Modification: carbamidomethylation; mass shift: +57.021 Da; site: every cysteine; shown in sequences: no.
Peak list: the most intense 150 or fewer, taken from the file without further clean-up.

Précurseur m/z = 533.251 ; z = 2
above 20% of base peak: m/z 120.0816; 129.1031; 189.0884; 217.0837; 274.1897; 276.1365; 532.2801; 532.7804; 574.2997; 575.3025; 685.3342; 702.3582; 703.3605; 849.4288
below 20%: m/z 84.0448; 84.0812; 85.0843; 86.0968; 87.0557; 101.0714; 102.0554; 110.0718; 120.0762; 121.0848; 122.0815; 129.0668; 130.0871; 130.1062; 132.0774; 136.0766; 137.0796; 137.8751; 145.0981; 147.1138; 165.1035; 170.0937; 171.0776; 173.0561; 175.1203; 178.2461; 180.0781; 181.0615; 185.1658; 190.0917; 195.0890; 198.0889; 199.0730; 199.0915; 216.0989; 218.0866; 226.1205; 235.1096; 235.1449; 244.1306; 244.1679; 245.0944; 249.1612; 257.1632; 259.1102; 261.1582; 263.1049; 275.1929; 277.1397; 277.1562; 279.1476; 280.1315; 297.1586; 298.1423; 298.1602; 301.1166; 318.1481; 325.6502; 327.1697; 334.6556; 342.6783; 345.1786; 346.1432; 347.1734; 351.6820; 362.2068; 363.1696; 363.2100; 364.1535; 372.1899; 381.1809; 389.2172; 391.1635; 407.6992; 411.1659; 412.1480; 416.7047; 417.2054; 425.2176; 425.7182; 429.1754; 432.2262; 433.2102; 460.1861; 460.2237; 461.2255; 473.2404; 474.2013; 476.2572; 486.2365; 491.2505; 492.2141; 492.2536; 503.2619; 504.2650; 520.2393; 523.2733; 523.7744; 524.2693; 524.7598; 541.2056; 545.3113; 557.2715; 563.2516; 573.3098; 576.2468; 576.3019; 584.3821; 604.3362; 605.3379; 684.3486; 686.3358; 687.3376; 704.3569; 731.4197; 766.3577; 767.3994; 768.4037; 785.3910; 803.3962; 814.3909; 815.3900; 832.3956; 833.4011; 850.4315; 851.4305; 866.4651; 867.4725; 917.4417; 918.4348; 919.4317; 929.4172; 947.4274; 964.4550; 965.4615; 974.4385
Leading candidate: TDFQANDVR
Probability correct: 99%
Mods: none
Calculated mass: 1064.4887 Da
Bonds covered: 8 of 8
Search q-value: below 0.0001
Order not fixed by the main ion series: none
Fragment ions: 175.12: y1; 274.19: y2; 389.22: y3; 503.26: y4; 574.30: y5; 702.36: y6; 351.68: y6^2+; 849.43: y7; 425.22: y7^2+; 964.46: y8; 217.08: b2; 364.15: b3; 492.21: b4; 563.25: b5; 257.16: y2-NH3; 372.19: y3-NH3; 486.24: y4-NH3; 557.27: y5-NH3; 684.35: y6-H2O; 685.33: y6-NH3; 342.68: y6-H2O^2+; 832.40: y7-NH3; 416.70: y7-NH3^2+; 947.43: y8-NH3; 199.07: b2-H2O; 346.14: b3-H2O; 474.20: b4-H2O; 189.09: a2; 235.11: int. DF-CO; 263.10: int. DF; 276.14: int. FQ; 301.12: int. AND; 347.17: int. FQA; 391.16: int. DFQ; 429.18: int. QAND; 84.04: imm(Q-NH3); 87.06: imm(N); 101.07: imm(Q); 120.08: imm(F); 121.08: imm(F) isotope; 190.09: a2 isotope; 218.09: b2 isotope; 275.19: y2 isotope; 277.14: int. FQ isotope; 417.21: y7-NH3^2+ isotope; 425.72: y7^2+ isotope; 504.27: y4 isotope; 575.30: y5 isotope; 576.30: y5 2nd isotope; 686.34: y6-NH3 isotope; 687.34: y6-NH3 2nd isotope; 703.36: y6 isotope; 833.40: y7-NH3 isotope; 850.43: y7 isotope; 851.43: y7 2nd isotope; 965.46: y8 isotope

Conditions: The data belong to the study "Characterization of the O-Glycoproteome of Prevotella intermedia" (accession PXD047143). Sample species: Prevotella intermedia ATCC 25611 = DSM 20706. Proteolysis was carried out with trypsin. Spectrometer: Orbitrap Fusion Lumos.